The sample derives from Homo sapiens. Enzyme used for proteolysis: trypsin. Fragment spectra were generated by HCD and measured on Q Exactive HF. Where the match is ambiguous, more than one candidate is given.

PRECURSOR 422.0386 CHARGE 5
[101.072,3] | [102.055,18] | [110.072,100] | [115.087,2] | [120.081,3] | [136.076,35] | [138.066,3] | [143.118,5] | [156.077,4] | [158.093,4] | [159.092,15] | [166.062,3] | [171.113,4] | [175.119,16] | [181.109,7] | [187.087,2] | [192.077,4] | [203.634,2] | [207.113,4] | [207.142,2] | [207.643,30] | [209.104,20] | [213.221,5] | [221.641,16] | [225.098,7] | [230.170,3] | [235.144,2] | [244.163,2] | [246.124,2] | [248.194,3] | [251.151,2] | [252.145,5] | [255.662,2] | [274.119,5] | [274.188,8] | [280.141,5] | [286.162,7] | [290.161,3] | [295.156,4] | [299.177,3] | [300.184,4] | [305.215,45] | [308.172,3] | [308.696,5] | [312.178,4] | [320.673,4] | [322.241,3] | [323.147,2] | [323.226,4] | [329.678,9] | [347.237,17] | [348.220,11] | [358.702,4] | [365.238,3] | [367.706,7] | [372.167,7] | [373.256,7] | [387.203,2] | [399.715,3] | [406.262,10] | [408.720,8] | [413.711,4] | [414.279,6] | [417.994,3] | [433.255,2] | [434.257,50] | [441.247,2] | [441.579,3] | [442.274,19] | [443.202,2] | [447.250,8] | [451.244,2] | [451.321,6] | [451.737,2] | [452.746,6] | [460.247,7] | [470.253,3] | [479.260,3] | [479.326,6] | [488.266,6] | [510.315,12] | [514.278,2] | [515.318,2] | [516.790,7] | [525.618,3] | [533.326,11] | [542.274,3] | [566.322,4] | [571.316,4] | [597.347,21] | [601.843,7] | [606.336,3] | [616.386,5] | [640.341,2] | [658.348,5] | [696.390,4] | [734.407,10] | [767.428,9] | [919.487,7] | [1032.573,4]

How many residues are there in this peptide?
Number of residues: 16.

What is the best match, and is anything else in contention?
1. (+304.21)-EVYAHAVLGQHSHVVR (99%)

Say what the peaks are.
110.072: H immonium | 434.257: b1 | 305.215: tag ion | 136.076: Y immonium | 597.347: y5 | 209.104: internal AH | 102.055: E immonium | 175.119: y1 | 510.315: y4 | 533.326: b2 | 406.262: a1 | 734.407: y6 | 767.428: b4 | 274.188: y2 | 447.250: y12 3+ | 516.790: y9 2+ | 919.487: y8 | 373.256: y3 | 460.247: y8 2+ | 601.843: y11 2+ | 225.098: internal HS | 367.706: y6 2+ | 372.167: internal YAH | 181.109: internal AH-CO | 488.266: b6 2+ | 452.746: b5 2+ | 280.141: internal AHA | 143.118: internal AV-CO | 566.322: y10 2+ | 696.390: b3 | 171.113: internal AV | 1032.573: y9 | 358.702: y6-H2O 2+ | 158.093: y1-NH3 | 479.260: b6-H2O 2+ | 299.177: y5 2+ | 101.072: Q immonium | 308.172: internal HAV | 451.244: y8-H2O 2+ | 443.202: internal YAHA | 515.318: b2-H2O | 323.147: internal GQH | 451.737: y8-NH3 2+ | 255.662: y4 2+

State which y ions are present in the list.
y1, y2, y3, y4, y5, y6, y8, y9, y10, y11 and y12.